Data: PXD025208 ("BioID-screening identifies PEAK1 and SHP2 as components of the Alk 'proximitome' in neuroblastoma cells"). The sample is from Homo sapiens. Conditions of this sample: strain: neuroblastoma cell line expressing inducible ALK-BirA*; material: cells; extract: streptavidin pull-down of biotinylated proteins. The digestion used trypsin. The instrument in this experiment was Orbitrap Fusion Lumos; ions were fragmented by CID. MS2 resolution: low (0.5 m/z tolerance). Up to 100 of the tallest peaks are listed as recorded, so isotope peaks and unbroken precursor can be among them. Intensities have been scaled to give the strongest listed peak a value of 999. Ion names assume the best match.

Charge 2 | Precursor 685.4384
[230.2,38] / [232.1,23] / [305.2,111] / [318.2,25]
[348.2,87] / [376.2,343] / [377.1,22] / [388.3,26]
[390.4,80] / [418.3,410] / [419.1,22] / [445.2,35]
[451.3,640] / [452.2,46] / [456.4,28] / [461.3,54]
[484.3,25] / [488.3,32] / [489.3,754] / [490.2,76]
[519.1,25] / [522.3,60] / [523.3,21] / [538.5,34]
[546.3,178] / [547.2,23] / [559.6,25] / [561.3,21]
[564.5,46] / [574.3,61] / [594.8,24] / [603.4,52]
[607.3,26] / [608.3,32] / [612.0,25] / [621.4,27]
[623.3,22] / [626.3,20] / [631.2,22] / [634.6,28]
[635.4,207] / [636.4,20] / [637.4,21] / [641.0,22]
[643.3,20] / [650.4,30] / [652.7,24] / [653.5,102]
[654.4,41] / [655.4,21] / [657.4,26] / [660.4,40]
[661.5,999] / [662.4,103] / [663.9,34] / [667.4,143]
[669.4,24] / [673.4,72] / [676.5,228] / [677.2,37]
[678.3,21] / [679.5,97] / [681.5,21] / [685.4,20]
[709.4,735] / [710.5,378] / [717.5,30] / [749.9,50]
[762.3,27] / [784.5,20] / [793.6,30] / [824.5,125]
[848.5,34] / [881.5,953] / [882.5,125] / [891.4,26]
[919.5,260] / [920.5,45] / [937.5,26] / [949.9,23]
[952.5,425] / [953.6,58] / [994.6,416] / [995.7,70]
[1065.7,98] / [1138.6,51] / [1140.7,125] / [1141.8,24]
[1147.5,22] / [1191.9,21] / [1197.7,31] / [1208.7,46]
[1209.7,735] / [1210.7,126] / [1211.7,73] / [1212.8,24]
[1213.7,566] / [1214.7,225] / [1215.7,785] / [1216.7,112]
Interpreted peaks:
  451.3 y1 +K[TMTpro]
  564.5 y2 +L
  661.5 y3 +P
  824.5 y4 +Y
  881.5 y5 +G
  994.6 y6 +I
  376.2 b1 +[TMTpro]-A
  489.3 b2 +I
  546.3 b3 +G
  709.4 b4 +Y
  919.5 b6 +PL
  348.2 a1
  461.3 a2
  676.5 precursor-18^2
  377.1 b1+i
  452.2 y1+i
  490.2 b2+i
  547.2 b3+i
  662.4 y3+i
  710.5 b4+i
  882.5 y5+i
  920.5 b6+i
  995.7 y6+i
Call: [TMTpro]-AIGYPLK[TMTpro], 99%
PTMs: a TMTpro tag on the N-terminus and a TMTpro tag on K7
Formula: C53[13C]14H110N10[15N]4O15
Calculated monoisotopic mass: 1368.8626 Da
Explained intensity: 52%
Species: Homo sapiens
Observed mass: 1368.862 Da
Order not fixed by the main ion series: none